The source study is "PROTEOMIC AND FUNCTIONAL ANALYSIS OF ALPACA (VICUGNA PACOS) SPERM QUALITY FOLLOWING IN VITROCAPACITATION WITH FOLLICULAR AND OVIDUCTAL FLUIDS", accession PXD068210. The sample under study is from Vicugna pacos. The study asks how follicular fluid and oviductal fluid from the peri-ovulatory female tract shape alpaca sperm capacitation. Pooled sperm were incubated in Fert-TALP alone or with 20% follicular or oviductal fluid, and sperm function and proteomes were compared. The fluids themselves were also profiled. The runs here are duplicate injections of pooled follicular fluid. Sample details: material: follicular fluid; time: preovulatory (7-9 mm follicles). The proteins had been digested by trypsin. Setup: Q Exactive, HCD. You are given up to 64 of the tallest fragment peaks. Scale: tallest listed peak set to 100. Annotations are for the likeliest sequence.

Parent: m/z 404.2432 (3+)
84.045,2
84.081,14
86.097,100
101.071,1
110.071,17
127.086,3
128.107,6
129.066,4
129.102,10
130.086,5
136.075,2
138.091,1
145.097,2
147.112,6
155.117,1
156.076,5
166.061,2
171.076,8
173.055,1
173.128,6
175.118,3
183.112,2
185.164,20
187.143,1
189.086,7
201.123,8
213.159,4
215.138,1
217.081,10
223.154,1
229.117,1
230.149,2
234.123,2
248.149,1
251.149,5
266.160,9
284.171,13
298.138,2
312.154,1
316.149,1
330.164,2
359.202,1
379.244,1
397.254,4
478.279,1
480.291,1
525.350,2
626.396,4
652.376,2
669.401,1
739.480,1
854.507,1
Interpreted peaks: nothing assigned
Call: no reliable match
Precursor neutral mass: 1209.708 Da